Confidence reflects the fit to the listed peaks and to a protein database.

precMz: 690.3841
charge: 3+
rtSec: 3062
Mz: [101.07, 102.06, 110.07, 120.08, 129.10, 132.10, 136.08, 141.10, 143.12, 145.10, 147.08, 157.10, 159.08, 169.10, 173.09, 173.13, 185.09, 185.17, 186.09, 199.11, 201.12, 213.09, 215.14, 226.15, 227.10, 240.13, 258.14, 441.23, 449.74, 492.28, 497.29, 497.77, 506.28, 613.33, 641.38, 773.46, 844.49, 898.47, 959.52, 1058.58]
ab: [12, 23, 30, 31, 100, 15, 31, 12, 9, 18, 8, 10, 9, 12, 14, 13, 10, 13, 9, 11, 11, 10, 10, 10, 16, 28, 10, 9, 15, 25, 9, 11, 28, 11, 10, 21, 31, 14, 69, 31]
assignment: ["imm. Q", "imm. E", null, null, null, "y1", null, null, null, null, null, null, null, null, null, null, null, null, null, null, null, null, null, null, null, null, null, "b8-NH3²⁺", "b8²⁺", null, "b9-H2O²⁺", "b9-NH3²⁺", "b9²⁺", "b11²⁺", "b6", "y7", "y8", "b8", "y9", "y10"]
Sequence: GRKVAEQELVDASERVGLL (90%)
Chemical formula: C88H153N27O30 | Mass error: +1.4 ppm | Matched intensity: 40% | Backbone bonds with an ion: 7 of 18

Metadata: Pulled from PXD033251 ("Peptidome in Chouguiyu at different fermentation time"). The biological material was derived from Siniperca chuatsi. Sample conditions: material: fermented fish (Chouguiyu); treatment: spontaneous fermentation; time: 8 days fermentation; extract: peptide extract (0.01 M HCl, ethanol deproteinised). Proteolytic digestion was not part of the sample preparation. The peptide ions were fragmented by HCD; the mass spectrometer was Q Exactive HF.